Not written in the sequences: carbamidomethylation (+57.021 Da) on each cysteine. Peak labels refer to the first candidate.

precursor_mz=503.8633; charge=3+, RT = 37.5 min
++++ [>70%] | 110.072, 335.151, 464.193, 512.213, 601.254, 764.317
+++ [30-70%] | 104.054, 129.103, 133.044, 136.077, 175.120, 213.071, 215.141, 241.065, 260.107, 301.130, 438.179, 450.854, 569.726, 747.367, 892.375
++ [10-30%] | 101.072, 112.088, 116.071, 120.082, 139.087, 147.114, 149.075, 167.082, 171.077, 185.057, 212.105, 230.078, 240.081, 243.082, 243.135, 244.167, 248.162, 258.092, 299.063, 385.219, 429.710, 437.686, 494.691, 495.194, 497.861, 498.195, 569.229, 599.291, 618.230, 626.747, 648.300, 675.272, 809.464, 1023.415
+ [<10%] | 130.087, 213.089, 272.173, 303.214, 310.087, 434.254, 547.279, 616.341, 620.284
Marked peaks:
m/z 175.120: y1 +R
m/z 335.151: y2 +C
m/z 464.193: y3 +E
m/z 601.254: y4 +H
m/z 301.130: y4++
m/z 764.317: y5 +Y
m/z 892.375: y6 +Q
m/z 1023.415: y7 +M
m/z 512.213: y7++
m/z 569.726: y8++ +N[+0.9840]
m/z 626.747: y9++ +N
m/z 675.272: y10++ +P
m/z 258.092: b2 +CP
m/z 437.686: y6-H2O++
m/z 438.179: y6-NH3++
m/z 618.230: y9-NH3++
m/z 240.081: b2-H2O
m/z 133.044: a1
m/z 497.861: p-H2O+++
m/z 212.105: internal-PN
m/z 230.078: internal-NN[+0.9840]
m/z 260.107: internal-MQ
m/z 101.072: immonium Q
m/z 104.054: immonium M
m/z 110.072: immonium H
m/z 112.088: immonium R-NH3
m/z 136.077: immonium Y
Peptide: CPNN[+0.9840]MQYHECR 0.70; CPN[+0.9840]NMQYHECR 0.25
Too few site-determining ions to place the modification firmly.
Observed mass: 1508.568 Da

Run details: Origin (species): Homo sapiens. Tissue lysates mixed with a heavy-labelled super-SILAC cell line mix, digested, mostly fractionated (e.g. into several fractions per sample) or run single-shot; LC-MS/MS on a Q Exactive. Experimental condition: material: cell line. Proteolytic enzyme: trypsin. The fragmentation method was HCD.